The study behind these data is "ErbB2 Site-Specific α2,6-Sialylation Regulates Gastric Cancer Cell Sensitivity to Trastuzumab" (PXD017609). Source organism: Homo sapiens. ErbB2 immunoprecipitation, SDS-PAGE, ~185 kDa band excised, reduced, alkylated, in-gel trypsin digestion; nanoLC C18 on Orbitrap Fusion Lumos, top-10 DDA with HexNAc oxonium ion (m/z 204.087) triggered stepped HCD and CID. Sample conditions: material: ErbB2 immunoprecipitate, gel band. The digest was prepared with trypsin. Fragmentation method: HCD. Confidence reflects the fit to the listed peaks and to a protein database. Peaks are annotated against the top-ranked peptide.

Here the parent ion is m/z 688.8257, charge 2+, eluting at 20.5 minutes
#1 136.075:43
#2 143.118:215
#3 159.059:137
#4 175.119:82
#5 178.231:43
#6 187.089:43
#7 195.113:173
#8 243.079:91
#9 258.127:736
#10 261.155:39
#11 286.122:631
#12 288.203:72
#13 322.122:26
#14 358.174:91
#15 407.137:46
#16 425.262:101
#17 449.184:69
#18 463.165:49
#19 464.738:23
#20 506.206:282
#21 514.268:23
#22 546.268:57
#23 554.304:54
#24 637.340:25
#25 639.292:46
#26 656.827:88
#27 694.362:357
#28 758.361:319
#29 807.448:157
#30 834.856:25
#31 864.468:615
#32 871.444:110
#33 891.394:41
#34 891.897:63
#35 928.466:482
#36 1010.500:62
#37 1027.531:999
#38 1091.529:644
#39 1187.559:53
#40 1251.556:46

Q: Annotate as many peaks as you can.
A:
  175.12 y1 +R
  288.20 y2 +L
  425.26 y3 +H
  554.30 y4 +E
  758.36 y6 +GM(ox)
  871.44 y7 +L
  928.47 y8 +G
  464.74 y8²⁺
  1091.53 y9 +Y
  546.27 y9²⁺
  1251.56 y10 +C(cam)
  286.12 b2 +(+26)-VC(cam)
  449.18 b3 +Y
  506.21 b4 +G
  637.34 y5-CH4SO
  694.36 y6-CH4SO
  807.45 y7-CH4SO
  864.47 y8-CH4SO
  1027.53 y9-CH4SO
  514.27 y9-CH4SO²⁺
  1187.56 y10-CH4SO
  258.13 a2
  656.83 parent-CH4SO²⁺
  136.08 Y immonium

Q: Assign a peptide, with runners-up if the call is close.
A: (+26)-VC(cam)YGLGM(ox)EHLR, probability 0.85

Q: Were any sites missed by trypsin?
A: No missed cleavages.

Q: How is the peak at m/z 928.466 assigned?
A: The signal at m/z 928.466 corresponds to y8, namely the last 8 residues (GLGMEHLR), charge 1+.

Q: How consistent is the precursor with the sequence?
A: From the calculated m/z, 688.8261, an error of -0.6 ppm follows.